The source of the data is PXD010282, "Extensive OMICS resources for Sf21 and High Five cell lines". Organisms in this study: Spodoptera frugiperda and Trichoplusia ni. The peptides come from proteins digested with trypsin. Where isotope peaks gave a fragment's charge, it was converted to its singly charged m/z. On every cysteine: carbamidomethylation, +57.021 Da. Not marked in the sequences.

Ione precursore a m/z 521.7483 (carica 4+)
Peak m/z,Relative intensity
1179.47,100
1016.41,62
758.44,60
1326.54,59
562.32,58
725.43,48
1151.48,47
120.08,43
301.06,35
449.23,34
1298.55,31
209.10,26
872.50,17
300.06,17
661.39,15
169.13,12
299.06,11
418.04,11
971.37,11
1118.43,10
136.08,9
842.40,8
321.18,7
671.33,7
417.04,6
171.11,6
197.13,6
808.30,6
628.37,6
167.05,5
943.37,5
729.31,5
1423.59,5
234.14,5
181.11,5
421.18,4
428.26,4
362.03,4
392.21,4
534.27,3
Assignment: HAPDIHN[+0.9840]DDYFPVLGASSK - good, 95%
Elemental formula: C93H134N24O31
Calculated monoisotopic mass: 2082.9647 Da
Mass error: -0.3 ppm
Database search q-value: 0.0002
Protein match: Protein CDV3 homolog (LOC113504094, A0A7E5WMP0)
Species: Trichoplusia ni
Measured neutral mass: 2082.964 Da
Order not shown by the fragments: H1-A2, P3-D4, N7-D9, S18-K19
Peaks accounted for: imm(F) = 120.08 | imm(Y) = 136.08 | PV-CO internal = 169.13 | LG internal = 171.11 | a2 = 181.11 | PV internal = 197.13 | b2 = 209.10 | y2 = 234.14 | y3 = 321.18 | y4 = 392.21 | b4 = 421.18 | y5 = 449.23 | b5 = 534.27 | y6 = 562.32 | y7 = 661.39 | b6 = 671.33 | y8 = 758.44 | b9 = 1016.41 | a10 = 1151.48 | b10 = 1179.47 | a11 = 1298.55 | b11 = 1326.54 | b12 = 1423.59